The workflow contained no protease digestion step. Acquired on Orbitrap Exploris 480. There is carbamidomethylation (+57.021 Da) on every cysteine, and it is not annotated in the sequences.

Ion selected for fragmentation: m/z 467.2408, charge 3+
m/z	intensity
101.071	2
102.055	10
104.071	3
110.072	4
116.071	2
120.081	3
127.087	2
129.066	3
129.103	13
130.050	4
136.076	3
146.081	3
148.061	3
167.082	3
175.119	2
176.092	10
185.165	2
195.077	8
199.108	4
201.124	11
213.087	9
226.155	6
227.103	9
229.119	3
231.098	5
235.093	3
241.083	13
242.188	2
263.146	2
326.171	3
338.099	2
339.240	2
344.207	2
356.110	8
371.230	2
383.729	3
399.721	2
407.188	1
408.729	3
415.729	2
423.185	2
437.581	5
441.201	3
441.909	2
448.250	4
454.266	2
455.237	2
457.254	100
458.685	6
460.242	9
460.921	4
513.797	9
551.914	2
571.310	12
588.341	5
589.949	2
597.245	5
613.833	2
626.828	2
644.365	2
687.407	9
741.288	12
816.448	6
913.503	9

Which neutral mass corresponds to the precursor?
A neutral mass of 1398.701 Da follows from (m/z − 1.00728) × 3.

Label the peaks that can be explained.
mz,ion
148.06,y1 +E
235.09,y2 +S
460.24,y4 +PK
588.34,y5 +K
687.41,y6 +V
344.21,y6^2
816.45,y7 +E
408.73,y7^2
913.50,y8 +P
457.25,y8^2
513.80,y9^2 +L
571.31,y10^2 +D
626.83,b11^2
130.05,y1-18
399.72,y7-18^2
448.25,y8-18^2
241.08,b2-18
356.11,b3-18
102.06,a1
231.10,a2
199.11,PE-28 internal
201.12,DL-28 internal
226.16,KP internal
227.10,PE internal
229.12,DL internal
326.17,DLP internal
454.27,PEVK internal

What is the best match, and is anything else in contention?
EEDLPEVKPKSE
Certainty: 99%
Other possibilities: nothing close

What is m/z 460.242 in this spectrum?
The signal at m/z 460.242 is annotated y4: the last 4 residues (PKSE), charge 1+.